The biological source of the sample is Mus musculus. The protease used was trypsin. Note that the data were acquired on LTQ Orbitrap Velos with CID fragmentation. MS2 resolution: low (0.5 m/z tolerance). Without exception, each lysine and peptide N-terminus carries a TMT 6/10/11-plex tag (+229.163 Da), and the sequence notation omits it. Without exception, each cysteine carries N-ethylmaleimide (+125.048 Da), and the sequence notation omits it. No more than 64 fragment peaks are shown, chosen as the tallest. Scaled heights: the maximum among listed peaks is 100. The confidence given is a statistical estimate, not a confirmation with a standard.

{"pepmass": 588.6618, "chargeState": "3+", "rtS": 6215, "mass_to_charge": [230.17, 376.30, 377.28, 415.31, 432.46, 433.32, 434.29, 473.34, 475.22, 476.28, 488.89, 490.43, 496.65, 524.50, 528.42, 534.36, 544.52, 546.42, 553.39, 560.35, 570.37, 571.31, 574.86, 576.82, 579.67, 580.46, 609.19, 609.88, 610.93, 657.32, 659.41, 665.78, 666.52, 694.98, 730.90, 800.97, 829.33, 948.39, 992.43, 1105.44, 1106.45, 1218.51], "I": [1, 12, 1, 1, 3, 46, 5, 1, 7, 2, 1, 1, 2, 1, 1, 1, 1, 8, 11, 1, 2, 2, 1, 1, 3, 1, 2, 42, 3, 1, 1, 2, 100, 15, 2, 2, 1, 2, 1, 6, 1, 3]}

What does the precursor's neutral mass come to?
1762.964 Da, found by subtracting 1.00728 from the m/z and multiplying the difference by 3.

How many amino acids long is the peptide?
10 amino acid residues.

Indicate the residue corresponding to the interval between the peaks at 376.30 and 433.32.
Gap 57.02: glycine (G), residue mass 57.02.

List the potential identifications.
{"CLEEFELLGK": "99%"}

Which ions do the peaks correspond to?
  666.52 b(8)^2
  433.32 y(2)
  609.88 b(7)^2
  694.98 b(9)^2
  376.30 y(1)
  553.39 b(6)^2 or b(2)-H2O
  546.42 y(3)
  1105.44 b(6)
  434.29 y(2) iso1
  1218.51 b(7)
  377.28 y(1) iso1
  1106.45 b(6) iso1

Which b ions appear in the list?
b6, b7, b8 and b9.

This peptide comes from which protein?
Eukaryotic translation initiation factor 3 subunit C (Eif3c, Q8R1B4), residues 79 to 88.